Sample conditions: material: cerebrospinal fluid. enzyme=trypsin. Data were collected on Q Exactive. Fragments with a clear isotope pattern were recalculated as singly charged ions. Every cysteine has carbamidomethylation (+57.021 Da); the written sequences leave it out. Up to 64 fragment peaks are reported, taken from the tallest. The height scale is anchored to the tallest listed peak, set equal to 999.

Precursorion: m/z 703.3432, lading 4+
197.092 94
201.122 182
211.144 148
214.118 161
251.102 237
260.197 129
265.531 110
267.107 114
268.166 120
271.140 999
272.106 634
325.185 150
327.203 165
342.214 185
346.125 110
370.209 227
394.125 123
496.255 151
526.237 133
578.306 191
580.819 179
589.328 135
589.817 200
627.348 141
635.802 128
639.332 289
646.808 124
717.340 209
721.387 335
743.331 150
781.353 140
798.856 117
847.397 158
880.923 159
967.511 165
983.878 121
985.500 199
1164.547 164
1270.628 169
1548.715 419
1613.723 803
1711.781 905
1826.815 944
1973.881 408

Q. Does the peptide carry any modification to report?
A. No, none to report.

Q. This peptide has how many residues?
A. Length: 25 residues.

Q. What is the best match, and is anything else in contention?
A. GVNVISGPIFDYDYDGLHDTEDKIK
Est. probability: 99%

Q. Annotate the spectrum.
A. y2 at 260.20, y8 at 985.50, y10 2+ at 578.31, y11 at 1270.63, y12 2+ at 717.34, y13 at 1548.72, y14 at 1711.78, y15 at 1826.82, y16 at 1973.88, y20 2+ at 1164.55, b3 at 271.14, b4 at 370.21, b7 at 627.35, a4 at 342.21, IS internal at 201.12, PI internal at 211.14, VN internal at 214.12, GPI internal at 268.17, NVI internal at 327.20, DTE internal at 346.13, DYD internal at 394.13

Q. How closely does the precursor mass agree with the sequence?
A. That is an error of -0.3 ppm, since the calculated m/z is 703.3434.

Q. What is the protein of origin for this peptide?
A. Autotaxin (ENPP2, Q13822), residues 730 to 754.